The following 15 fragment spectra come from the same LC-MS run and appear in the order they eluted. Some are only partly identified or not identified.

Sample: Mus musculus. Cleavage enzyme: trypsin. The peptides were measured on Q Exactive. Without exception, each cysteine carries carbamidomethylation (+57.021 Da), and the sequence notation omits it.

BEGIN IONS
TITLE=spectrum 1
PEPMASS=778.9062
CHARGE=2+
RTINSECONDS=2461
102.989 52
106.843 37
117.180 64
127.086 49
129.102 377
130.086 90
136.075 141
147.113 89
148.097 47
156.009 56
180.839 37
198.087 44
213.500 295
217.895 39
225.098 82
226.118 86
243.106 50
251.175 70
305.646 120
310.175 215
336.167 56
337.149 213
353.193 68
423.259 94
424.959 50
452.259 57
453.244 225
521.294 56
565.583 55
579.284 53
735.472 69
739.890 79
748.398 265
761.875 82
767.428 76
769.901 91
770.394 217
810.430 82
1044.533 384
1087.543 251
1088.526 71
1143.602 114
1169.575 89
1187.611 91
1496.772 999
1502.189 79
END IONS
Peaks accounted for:
129.102 y1-H2O
130.086 y1-NH3
136.075 imm(Y)
147.113 y1
225.098 b2-H2O
243.106 b2
310.175 y2
423.259 y3
767.428 y6
769.901 prec-NH3²⁺
1044.533 y8
1143.602 y9
Top hit: QNK[Acetyl]VNYSEKLYK at M+1
Estimated confidence: 75%
Other possibilities: QNKVNYSEK[Acetyl]LYK at M+1 (25%)

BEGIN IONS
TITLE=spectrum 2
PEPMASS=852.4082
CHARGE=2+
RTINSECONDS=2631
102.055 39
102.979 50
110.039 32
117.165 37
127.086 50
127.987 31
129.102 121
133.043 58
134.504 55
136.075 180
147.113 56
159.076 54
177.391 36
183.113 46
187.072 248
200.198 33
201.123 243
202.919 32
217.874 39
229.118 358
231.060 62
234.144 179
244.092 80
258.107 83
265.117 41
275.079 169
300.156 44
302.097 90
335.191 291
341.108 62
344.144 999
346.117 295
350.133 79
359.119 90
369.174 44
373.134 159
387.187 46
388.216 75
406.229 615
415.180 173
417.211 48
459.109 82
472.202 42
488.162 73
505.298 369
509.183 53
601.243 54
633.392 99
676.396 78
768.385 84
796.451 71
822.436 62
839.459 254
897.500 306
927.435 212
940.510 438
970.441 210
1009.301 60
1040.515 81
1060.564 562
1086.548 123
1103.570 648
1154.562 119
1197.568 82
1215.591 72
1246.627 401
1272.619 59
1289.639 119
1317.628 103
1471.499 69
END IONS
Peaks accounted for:
102.055 imm(E)
129.102 y1-H2O
136.075 imm(Y)
147.113 y1
159.076 DA-CO internal
187.072 DA internal
201.123 a2
229.118 b2
231.060 DD internal
234.144 y2
244.092 DAG internal
258.107 AGE internal
265.117 YT internal
302.097 DDA internal
335.191 y3
344.144 b3
350.133 GEY internal
359.119 DDAG internal
373.134 DAGE internal
387.187 a4
388.216 y4-H2O
406.229 y4
415.180 b4
472.202 b5
505.298 y5
601.243 b6
676.396 y6
822.436 y7-NH3
839.459 y7
940.510 y8
1086.548 y9-NH3
1103.570 y9
1215.591 y10-NH3
1289.639 y11
Top hit: LDDAGEYTYK[Carbamyl]VATSK
Estimated confidence: 90%

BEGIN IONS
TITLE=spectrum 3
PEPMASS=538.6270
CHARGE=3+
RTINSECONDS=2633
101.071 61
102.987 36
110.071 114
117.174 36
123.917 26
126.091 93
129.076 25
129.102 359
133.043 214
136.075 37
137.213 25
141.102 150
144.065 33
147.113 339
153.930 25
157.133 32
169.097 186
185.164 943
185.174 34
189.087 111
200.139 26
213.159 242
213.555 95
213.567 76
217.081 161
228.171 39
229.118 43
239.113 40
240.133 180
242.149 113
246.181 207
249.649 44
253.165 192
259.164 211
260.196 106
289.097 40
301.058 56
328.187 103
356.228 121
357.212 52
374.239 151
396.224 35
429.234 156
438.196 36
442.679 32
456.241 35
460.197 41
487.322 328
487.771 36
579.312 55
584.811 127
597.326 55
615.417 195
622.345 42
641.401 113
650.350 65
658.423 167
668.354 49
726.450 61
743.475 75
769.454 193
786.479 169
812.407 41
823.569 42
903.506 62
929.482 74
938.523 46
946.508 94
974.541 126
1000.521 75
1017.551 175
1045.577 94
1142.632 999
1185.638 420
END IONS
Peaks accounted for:
101.071 imm(Q)
129.102 y1-H2O
133.043 imm(C(cam))
141.102 PA-CO internal
147.113 y1
169.097 PA internal
185.164 a2
189.087 DT-CO internal
213.159 b2
217.081 DT internal
228.171 y2-H2O
229.118 LD internal
240.133 PAA internal
242.149 LQ internal
246.181 y2
289.097 CQ internal
328.187 b3
356.228 y3-H2O
357.212 y3-NH3
374.239 y3
429.234 b4
460.197 CQK[Carbamyl] internal
487.322 y4
579.312 b6-H2O
584.811 y10-NH3²⁺
597.326 b6
641.401 y5-NH3
650.350 b7-H2O
658.423 y5
668.354 b7
769.454 y6-NH3
786.479 y6
929.482 y7-NH3
946.508 y7
1000.521 y8-NH3
1017.551 y8
1185.638 y10
Top hit: VLDTPAACQK[Carbamyl]LQVK
Estimated confidence: 90%

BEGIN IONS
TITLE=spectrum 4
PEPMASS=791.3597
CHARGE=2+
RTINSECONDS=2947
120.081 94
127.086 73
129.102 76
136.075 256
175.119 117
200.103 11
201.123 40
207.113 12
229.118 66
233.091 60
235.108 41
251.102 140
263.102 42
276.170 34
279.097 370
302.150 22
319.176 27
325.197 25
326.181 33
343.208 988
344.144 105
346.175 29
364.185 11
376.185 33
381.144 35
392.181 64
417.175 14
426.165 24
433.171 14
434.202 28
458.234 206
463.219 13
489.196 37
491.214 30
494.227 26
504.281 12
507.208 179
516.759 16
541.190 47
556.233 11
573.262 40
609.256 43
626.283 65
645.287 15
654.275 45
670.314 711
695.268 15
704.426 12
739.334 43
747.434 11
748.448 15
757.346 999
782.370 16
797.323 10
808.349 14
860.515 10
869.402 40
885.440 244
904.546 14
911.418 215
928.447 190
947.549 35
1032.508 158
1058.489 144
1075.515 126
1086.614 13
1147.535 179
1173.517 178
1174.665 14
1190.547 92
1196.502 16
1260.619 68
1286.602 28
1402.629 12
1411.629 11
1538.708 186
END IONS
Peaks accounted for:
120.081 imm(F)
136.075 imm(Y)
175.119 y1
201.123 DL-CO internal
229.118 DL internal
235.108 DF-CO internal
251.102 a2
263.102 DF internal
279.097 b2
319.176 FK[Carbamyl] internal
325.197 y3-H2O
326.181 y3-NH3
343.208 y3
344.144 DLD internal
364.185 a3
376.185 LDF internal
392.181 b3
434.202 DFK[Carbamyl] internal
458.234 y4
489.196 b4-H2O
491.214 DLDF internal
507.208 b4
556.233 y5-NH3
573.262 y5
626.283 a5
654.275 b5
670.314 y6
739.334 y7-H2O
757.346 y7
808.349 b6-NH3
911.418 y8-NH3
928.447 y8
1058.489 y9-NH3
1075.515 y9
1173.517 y10-NH3
1190.547 y10
1286.602 y11-NH3
Top hit: YDLDFK[Carbamyl]SPDDPAR
Estimated confidence: 90%

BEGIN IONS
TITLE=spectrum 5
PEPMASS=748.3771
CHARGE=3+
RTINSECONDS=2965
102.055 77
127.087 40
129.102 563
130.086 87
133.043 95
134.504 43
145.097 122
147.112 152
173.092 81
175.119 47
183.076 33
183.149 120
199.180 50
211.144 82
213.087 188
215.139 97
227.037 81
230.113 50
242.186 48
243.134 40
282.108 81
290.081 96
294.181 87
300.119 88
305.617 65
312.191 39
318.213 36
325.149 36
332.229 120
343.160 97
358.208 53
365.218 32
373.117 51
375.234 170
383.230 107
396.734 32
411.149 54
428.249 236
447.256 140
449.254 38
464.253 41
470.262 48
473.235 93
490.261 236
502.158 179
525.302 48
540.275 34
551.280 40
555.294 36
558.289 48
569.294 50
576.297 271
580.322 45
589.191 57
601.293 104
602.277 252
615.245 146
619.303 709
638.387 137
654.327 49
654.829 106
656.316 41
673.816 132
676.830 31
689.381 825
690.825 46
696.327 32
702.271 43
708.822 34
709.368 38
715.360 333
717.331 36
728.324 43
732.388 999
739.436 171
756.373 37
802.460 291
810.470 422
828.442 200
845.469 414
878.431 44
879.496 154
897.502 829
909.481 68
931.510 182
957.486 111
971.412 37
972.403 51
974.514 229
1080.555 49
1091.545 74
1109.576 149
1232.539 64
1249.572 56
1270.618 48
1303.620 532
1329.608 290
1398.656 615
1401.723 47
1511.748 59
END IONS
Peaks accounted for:
102.055 imm(E)
129.102 y1-H2O
130.086 y1-NH3
133.043 imm(C(cam))
145.097 TA-CO internal
147.112 y1
173.092 TA internal
183.149 PL-CO internal
211.144 PL internal
213.087 PD internal
215.139 LT internal
242.186 b2
243.134 EI internal
282.108 SPD-H2O internal
290.081 CE internal
294.181 PLT-H2O internal
300.119 SPD internal
312.191 PLT internal
318.213 y2
358.208 y3-NH3
373.117 PDC internal
375.234 y3
383.230 PLTA internal
396.734 b8-H2O²⁺
428.249 b4
449.254 b9²⁺
470.262 PLTAS internal
473.235 y4-NH3
490.261 y4
502.158 PDCE internal
525.302 b5
555.294 b11²⁺
601.293 y5-H2O
602.277 y5-NH3
615.245 PDCEI internal
619.303 y5
638.387 b6
673.816 y11²⁺
690.825 b13-H2O²⁺
708.822 y12-NH3²⁺
715.360 y6-NH3
717.331 y12²⁺
728.324 PDCEII internal
732.388 y6
739.436 b7
756.373 b14²⁺
810.470 b8
828.442 y7-NH3
845.469 y7
879.496 b9-H2O
897.502 b9
957.486 y8-NH3
974.514 y8
1109.576 b11
1232.539 y10-NH3
1249.572 y10
1329.608 y11-NH3
1398.656 b13
1511.748 b14
Top hit: LKGEPLTASPDCEIIEDGK[Carbamyl]K
Estimated confidence: 90%

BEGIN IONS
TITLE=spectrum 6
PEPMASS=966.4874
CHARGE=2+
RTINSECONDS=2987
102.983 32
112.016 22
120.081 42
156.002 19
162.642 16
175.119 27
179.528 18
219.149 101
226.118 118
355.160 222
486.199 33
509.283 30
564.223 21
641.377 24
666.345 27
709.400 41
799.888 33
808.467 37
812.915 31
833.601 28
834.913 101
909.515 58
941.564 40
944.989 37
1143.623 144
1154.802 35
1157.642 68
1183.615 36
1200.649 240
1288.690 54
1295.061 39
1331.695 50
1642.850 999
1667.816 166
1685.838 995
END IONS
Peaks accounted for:
120.081 imm(F)
175.119 y1
219.149 a2
226.118 PQ internal
355.160 PQE internal
486.199 PQEM internal
509.283 y3
666.345 y11²⁺
709.400 y5
808.467 y6
834.913 y14-NH3²⁺
909.515 y7
1143.623 y9
1183.615 y10-NH3
1200.649 y10
1331.695 y11
1685.838 y14
Top hit: FVPQEMGPHTVTVK[Carbamyl]YR
Estimated confidence: 85%
Other possibilities: anything else (15%)

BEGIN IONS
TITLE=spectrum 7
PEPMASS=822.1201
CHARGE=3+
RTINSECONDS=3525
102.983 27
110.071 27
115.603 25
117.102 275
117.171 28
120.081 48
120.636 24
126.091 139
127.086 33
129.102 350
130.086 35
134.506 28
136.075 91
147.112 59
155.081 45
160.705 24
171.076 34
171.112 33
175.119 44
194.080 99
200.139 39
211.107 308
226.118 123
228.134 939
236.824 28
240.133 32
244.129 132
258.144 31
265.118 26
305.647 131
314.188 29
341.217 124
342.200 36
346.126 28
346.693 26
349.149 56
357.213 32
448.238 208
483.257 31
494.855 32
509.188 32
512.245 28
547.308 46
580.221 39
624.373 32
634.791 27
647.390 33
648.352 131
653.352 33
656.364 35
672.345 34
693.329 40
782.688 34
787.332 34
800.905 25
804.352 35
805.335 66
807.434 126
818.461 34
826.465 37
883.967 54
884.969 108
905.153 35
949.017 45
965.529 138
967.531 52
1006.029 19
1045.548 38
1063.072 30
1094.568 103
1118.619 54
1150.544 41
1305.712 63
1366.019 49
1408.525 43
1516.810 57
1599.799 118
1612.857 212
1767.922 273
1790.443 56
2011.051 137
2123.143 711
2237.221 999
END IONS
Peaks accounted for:
120.081 imm(F)
126.091 imm(K(ac)-NH3)
129.102 y1-H2O
130.086 y1-NH3
147.112 y1
200.139 a2
211.107 b2-NH3
228.134 b2
258.144 y2-H2O
341.217 b3
342.200 ILD internal
357.213 LDK internal
448.238 y4
547.308 y5
648.352 y6
818.461 y7
883.967 y17²⁺
965.529 y8
1094.568 y9
1118.619 y21²⁺
1612.857 y15
2123.143 y20
Top hit: VQILDKPGPPGGPIEFK[Acetyl]TVTAEK at M+1
Estimated confidence: 99%

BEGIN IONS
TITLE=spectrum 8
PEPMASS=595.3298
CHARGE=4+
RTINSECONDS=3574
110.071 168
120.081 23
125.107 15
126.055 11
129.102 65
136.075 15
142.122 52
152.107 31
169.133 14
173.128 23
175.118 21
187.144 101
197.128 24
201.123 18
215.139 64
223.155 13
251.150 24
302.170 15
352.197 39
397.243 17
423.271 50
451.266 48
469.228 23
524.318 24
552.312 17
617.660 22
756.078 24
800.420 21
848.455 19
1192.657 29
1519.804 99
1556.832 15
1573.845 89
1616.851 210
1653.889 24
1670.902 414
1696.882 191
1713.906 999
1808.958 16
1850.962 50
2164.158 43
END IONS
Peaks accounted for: nothing assigned
Top hit: no peptide assigned

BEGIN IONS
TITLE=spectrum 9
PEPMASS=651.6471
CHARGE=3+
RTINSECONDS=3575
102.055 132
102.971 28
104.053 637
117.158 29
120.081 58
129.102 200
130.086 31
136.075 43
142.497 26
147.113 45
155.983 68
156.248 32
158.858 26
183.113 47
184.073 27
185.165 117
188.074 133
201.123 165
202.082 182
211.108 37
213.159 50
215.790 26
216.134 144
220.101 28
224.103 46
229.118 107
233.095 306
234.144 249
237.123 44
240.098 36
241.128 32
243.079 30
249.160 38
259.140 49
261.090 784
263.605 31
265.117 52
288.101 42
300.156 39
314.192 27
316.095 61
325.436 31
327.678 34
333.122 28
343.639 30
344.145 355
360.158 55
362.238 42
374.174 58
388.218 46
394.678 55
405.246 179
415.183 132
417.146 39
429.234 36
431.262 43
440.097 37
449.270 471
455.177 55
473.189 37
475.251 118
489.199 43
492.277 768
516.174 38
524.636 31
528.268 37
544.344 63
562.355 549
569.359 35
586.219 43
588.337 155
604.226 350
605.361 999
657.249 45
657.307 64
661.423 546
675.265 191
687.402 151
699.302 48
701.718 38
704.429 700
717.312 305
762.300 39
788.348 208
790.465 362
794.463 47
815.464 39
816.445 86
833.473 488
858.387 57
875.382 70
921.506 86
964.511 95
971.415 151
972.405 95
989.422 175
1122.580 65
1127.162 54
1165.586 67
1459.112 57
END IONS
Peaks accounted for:
102.055 imm(E)
104.053 imm(M)
129.102 y1-H2O
130.086 y1-NH3
147.113 y1
183.113 IS-H2O internal
184.073 SN-H2O internal
185.165 VI-CO internal
201.123 IS internal
202.082 SN internal
213.159 VI internal
216.134 y2-H2O
229.118 ID internal
233.095 a2
234.144 y2
241.128 SK[Carbamyl]-H2O internal
243.079 b2-H2O
259.140 SK[Carbamyl] internal
261.090 b2
300.156 DLA internal
333.122 SNM internal
344.145 IDD internal
360.158 MEV internal
374.174 b3
388.218 y3-NH3
405.246 y3
415.183 DDLA internal
429.234 EVIS internal
473.189 EIDD internal
475.251 y4-NH3
489.199 b4
492.277 y4
586.219 b5-H2O
588.337 y5-NH3
604.226 b5
605.361 y5
687.402 y6-NH3
699.302 b6-H2O
704.429 y6
717.312 b6
788.348 b7
815.464 y7-H2O
816.445 y7-NH3
833.473 y7
875.382 b8
964.511 y8
971.415 b9-H2O
972.405 b9-NH3
989.422 b9
1165.586 y10
Top hit: MEIDDLASNMEVISK[Carbamyl]SK
Estimated confidence: 90%

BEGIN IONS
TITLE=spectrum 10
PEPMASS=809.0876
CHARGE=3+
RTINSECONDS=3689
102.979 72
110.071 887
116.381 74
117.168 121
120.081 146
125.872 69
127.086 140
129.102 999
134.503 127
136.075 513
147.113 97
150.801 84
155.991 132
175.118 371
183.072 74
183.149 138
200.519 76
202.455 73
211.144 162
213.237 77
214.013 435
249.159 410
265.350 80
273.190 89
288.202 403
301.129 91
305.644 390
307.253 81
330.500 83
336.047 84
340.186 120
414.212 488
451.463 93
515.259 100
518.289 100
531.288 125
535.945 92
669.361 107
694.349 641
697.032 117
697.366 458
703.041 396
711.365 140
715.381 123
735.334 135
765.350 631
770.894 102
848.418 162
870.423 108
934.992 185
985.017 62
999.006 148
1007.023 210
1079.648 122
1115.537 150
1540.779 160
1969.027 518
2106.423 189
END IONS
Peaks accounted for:
110.071 imm(H)
136.075 imm(Y)
175.118 y1
249.159 a2
288.202 y2
340.186 PLE internal
414.212 b3
515.259 b4
531.288 y4
694.349 y5
697.366 b6-H2O
715.381 b6
Top hit: IYHTSIKPLEQSYK[Acetyl]YNELR at M+1
Estimated confidence: 80%
Other possibilities: IYHTSIK[Acetyl]PLEQSYKYNELR at M+1 (10%); anything else (10%)

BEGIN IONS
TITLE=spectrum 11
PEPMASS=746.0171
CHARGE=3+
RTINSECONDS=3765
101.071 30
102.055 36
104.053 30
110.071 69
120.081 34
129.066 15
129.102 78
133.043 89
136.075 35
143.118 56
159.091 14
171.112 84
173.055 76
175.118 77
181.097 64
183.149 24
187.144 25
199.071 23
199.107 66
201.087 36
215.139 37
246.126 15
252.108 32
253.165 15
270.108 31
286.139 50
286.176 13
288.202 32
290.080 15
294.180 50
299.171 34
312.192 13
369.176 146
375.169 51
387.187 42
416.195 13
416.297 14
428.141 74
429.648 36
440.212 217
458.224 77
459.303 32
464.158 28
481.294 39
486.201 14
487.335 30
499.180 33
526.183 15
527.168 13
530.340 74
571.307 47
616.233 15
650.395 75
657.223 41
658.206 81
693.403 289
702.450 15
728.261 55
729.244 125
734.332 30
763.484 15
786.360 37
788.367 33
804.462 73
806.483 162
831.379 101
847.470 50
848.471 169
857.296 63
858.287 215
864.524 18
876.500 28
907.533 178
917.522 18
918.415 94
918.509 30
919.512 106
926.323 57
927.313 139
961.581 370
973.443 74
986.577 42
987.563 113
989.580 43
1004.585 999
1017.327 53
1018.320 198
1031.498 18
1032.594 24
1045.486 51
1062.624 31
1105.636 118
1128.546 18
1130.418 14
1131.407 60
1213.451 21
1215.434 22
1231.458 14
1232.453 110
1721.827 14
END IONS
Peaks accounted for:
102.055 imm(E)
104.053 imm(M)
110.071 imm(H)
133.043 imm(C(cam))
136.075 imm(Y)
143.118 imm(K(ac))
175.118 y1
252.108 b2
288.202 y2
429.648 b7²⁺
527.168 b4
658.206 b5
729.244 b6
858.287 b7
986.577 y8-NH3
1018.320 b8
1131.407 b9
1215.434 b10-NH3
1232.453 b10
Top hit: HNN[Deamidated]CMAECLTPTIYAK[Acetyl]LR at M+1
Estimated confidence: 50%
Other possibilities: HNNCMAECLTPTIYAK[Acetyl]LR at M+2 (30%); anything else (20%)

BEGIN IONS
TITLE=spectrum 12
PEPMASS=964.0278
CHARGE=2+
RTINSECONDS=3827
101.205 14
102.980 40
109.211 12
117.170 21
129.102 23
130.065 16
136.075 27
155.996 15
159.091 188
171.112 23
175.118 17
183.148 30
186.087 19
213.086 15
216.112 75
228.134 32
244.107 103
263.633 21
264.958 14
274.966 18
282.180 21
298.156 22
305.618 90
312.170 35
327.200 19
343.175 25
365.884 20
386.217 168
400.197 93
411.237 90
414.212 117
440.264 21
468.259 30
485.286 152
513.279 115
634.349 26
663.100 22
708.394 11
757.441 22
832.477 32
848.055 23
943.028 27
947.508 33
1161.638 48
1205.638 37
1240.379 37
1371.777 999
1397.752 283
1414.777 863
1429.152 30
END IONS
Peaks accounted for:
159.091 imm(W)
171.112 b2
175.118 y1
216.112 GW-CO internal
228.134 b3
244.107 GW internal
343.175 GWV internal
386.217 a4
414.212 b4
485.286 a5
513.279 b5
634.349 y4
832.477 y6
947.508 y7
1397.752 y12-NH3
1414.777 y12
Top hit: GIGWVPIGSLDVVK[Carbamyl]CKR
Estimated confidence: 45%
Other possibilities: GIGWVPIGSLDVVKCK[Carbamyl]R (40%)

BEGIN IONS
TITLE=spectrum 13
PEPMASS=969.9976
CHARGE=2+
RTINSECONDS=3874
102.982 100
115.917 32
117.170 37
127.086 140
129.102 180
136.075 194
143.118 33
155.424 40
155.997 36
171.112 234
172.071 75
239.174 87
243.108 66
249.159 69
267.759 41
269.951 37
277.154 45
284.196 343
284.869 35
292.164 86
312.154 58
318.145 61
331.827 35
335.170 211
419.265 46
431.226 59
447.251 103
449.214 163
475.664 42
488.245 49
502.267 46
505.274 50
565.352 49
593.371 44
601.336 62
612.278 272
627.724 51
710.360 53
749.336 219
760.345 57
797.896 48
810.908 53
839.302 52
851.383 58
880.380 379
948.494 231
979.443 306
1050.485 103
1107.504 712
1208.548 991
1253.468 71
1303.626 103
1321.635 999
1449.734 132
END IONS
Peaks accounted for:
129.102 y1-H2O
136.075 imm(Y)
143.118 a2
171.112 b2
172.071 GN internal
249.159 IY-CO internal
277.154 IY internal
284.196 b3
449.214 y4
612.278 y5
749.336 y6
880.380 y7
979.443 y8
1050.485 y9
1107.504 y10
1208.548 y11
1303.626 y12-H2O
1321.635 y12
Top hit: VAIYK[Acetyl]LTGAVMHYGNMK at M+1
Estimated confidence: 99%

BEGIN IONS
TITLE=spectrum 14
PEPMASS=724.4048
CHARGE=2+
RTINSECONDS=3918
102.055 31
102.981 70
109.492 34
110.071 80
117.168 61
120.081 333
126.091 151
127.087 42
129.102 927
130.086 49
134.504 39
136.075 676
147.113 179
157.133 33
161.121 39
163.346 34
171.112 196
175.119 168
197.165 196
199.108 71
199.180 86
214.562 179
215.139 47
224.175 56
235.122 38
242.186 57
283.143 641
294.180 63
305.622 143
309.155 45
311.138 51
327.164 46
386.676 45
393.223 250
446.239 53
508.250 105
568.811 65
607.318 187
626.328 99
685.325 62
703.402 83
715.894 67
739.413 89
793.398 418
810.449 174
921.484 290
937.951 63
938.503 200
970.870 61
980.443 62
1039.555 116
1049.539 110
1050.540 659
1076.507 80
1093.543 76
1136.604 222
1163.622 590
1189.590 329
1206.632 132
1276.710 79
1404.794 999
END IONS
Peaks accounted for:
102.055 imm(E)
120.081 imm(F)
126.091 imm(K(ac)-NH3)
175.119 y1
393.223 y3
508.250 y4
607.318 y5
793.398 y6
921.484 y7
1050.540 y8
1163.622 y9
1276.710 y10
Top hit: K[Acetyl]IIEKWVDFAR at M+1
Estimated confidence: 99%

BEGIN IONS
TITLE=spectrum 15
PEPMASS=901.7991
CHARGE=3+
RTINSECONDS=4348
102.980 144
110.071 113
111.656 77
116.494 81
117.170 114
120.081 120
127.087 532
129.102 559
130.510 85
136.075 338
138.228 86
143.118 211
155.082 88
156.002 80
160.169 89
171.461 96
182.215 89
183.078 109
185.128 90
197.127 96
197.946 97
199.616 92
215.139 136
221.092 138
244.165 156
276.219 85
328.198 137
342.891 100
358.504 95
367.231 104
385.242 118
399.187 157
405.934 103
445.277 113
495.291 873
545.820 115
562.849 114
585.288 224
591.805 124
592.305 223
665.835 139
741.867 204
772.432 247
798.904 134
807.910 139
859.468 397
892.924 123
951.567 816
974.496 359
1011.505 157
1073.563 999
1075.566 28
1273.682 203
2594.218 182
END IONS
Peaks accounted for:
110.071 imm(H)
120.081 imm(F)
129.102 y1-H2O
136.075 imm(Y)
143.118 imm(K(ac))
328.198 y3-H2O
367.231 TLK[Acetyl]-H2O internal
385.242 TLK[Acetyl] internal
399.187 b6²⁺
445.277 y4
585.288 b4
772.432 y7
859.468 y8
974.496 y9
1011.505 b8
1073.563 y10
1273.682 y12
Top hit: YRQHPDTLK[Acetyl]FTSIVDSPVMVQAK at M+1
Estimated confidence: 90%